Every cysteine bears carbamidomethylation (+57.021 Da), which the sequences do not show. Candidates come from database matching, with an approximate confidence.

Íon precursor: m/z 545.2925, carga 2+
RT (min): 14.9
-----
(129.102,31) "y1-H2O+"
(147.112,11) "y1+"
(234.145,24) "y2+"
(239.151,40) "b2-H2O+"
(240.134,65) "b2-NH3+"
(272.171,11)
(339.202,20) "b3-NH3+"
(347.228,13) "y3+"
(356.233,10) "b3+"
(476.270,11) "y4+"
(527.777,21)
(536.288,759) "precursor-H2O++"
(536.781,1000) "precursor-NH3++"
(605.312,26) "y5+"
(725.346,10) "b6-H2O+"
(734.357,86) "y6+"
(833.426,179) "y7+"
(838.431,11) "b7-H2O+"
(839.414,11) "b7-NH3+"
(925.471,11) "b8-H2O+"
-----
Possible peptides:
* QKVEEELSK, high, 99%
Cleavages seen: 7 of 8
Neutral mass: 1088.570 Da
Order taken from the database: Q1-K2

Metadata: Origin (species): Actinidia chinensis. The proteins underwent trypsin digestion. Tandem mass spectra were obtained on TripleTOF 6600.